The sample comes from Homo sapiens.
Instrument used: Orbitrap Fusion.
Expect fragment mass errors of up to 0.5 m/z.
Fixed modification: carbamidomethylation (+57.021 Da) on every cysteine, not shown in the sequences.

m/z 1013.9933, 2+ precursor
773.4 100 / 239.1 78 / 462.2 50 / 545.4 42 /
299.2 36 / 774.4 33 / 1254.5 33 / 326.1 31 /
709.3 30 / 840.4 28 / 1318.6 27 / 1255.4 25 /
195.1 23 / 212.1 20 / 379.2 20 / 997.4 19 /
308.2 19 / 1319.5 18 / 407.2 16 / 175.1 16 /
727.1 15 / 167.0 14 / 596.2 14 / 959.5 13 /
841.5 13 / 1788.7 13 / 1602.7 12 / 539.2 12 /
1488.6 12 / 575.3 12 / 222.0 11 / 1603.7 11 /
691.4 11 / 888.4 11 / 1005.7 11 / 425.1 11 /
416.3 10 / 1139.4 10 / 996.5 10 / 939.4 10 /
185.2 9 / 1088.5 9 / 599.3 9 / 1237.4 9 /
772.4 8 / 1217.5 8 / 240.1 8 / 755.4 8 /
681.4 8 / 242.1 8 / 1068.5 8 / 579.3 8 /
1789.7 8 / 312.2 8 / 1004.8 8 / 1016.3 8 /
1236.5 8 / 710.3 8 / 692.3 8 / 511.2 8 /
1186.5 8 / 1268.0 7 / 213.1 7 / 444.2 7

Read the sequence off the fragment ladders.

With m/z 1013.9933 and charge 2+, the precursor has a neutral mass of 2025.972 Da.

y series | from C-terminus | start H2O + H+ (19.018):
y? 212.1: +193.1 = unidentified residues
y? 299.2: +87.1 = S
y? 462.2: +163.0 = Y
y? 575.3: +113.1 = L/I
y? 773.4: +198.1 = a mass that would fit P + T, or V + V
y? 888.4: +115.0 = D
y? 959.5: +71.1 = A
y? 1088.5: +129.0 = E
y? 1217.5: +129.0 = E
y? 1318.6: +101.1 = T
y? 1488.6: +170.0 = a mass that would fit A + V, or G + L/I
y? 1602.7: +114.1 = N
Taking the last y ion from MH+ leaves 424.3 = unidentified residues

b-ion ladder, read starting at the N-terminus, from a single proton (1.007):
b2 239.1: +238.1 = a mass that would fit H + T
b3 326.1: +87.0 = S
b4 425.1: +99.0 = V
b5 539.2: +114.1 = N
b6 596.2: +57.0 = G
b7 709.3: +113.1 = L/I
b9 939.4: +230.1 = a mass that would fit D + D, or E + T, or M + V
b10 1068.5: +129.1 = E
b11 1139.4: +70.9 = A
b12 1254.5: +115.1 = D

From these steps alone: <238.1>SVNGLTEEAD<198.1>LYS<193.1>. I and L are not distinguished.

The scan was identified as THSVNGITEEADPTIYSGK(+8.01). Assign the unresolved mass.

The gap of 238.1 is TH, calculated 238.107.
The gap of 198.1 is PT, calculated 198.100.
The gap of 193.1 is GK(+8.01), calculated 193.131.
Its calculated mass is 2025.973 Da, and the precursor gives 2025.972.

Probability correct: 0.99
Peak identities: 212.1 y2; 299.2 y3; 462.2 y4; 575.3 y5; 773.4 y7; 888.4 y8; 959.5 y9; 1088.5 y10; 1217.5 y11; 1318.6 y12; 1488.6 y14; 1602.7 y15; 239.1 b2; 326.1 b3; 425.1 b4; 539.2 b5; 596.2 b6; 709.3 b7; 939.4 b9; 1068.5 b10; 1139.4 b11; 1254.5 b12; 195.1 y2-NH3; 444.2 y4-H2O; 755.4 y7-H2O; 222.0 b2-NH3; 308.2 b3-H2O; 407.2 b4-H2O; 579.3 b6-NH3; 691.4 b7-H2O; 1236.5 b12-H2O; 1237.4 b12-NH3; 511.2 a5; 681.4 a7; 1004.8 parent-H2O^2; 710.3 b7 M+1; 774.4 y7 M+1; 1255.4 b12 M+1; 1319.5 y12 M+1; 1603.7 y15 M+1